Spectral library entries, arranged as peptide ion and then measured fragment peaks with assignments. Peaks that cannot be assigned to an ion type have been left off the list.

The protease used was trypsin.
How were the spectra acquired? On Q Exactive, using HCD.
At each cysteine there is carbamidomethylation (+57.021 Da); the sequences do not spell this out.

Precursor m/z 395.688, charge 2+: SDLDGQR
101.0708 → 3 imm Q,
158.0922 → 7 y1-NH3+,
175.0715 → 42 a2+,
175.1189 → 28 y1+,
186.0871 → 4 internal-GQ,
201.1235 → 20 internal-DL-CO,
203.0665 → 35 b2+,
229.1187 → 7 internal-DL,
286.1489 → 3 y2-NH3+,
303.1772 → 6 y2+,
343.1736 → 7 y3-NH3+,
360.1992 → 100 y3+,
457.2178 → 4 y4-H2O+,
458.1967 → 4 y4-NH3+,
475.2269 → 86 y4+,
570.3022 → 4 y5-H2O+,
571.2825 → 6 y5-NH3+,
588.3104 → 76 y5+,
703.3391 → 15 y6+
Reliability: almost certain

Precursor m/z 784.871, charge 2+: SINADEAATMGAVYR
136.0764 → 18 imm Y,
158.0919 → 16 y1-NH3+,
173.1289 → 100 a2+,
186.0874 → 46 internal-NA,
201.1235 → 47 b2+,
315.1668 → 32 b3+,
338.1821 → 17 y2+,
501.2225 → 13 b5+,
565.3074 → 40 y5+,
696.3480 → 40 y6+,
797.3960 → 67 y7+,
868.4454 → 66 y8+,
939.4734 → 84 y9+,
1068.5078 → 68 y10+,
1183.5463 → 96 y11+,
1254.5663 → 42 y12+,
1368.6249 → 37 y13+
Reliability: almost certain

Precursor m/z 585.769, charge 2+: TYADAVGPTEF
102.0554 → 21 imm E,
120.0810 → 88 imm F,
127.0867 → 9 internal-GP-CO,
136.0760 → 23 imm Y,
143.1174 → 7 internal-AV-CO,
155.0815 → 18 internal-GP,
166.0865 → 81 y1+,
171.1133 → 8 internal-AV,
237.1233 → 100 a2+,
238.1205 → 35 internal-GPT-H2O,
256.1295 → 16 internal-GPT,
258.1083 → 7 internal-ADA,
265.1184 → 31 b2+,
277.1194 → 53 y2-H2O+,
328.1520 → 8 internal-PTE,
336.1567 → 11 b3+,
350.1364 → 13 internal-YAD,
385.1734 → 20 internal-GPTE,
421.1692 → 8 internal-YADA,
433.1726 → 15 b4-H2O+,
451.1855 → 12 b4+,
475.2195 → 8 y4-H2O+,
493.2367 → 7 y4+,
504.2119 → 23 b5-H2O+,
522.2199 → 19 b5+,
532.2438 → 10 y5-H2O+,
550.2515 → 21 y5+,
603.2740 → 14 b6-H2O+,
621.2946 → 7 b6+,
678.3023 → 9 b7+
Reliability: almost certain

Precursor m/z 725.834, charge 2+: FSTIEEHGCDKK
120.0807 → 84 imm F,
129.1024 → 83 y1-H2O+,
147.1135 → 77 y1+,
275.2084 → 100 y2+,
318.1428 → 90 b3-H2O+,
607.2832 → 51 y5+,
744.3441 → 62 y6+,
873.3845 → 65 y7+,
1002.4307 → 84 y8+,
1115.5214 → 66 y9+
Reliability: almost certain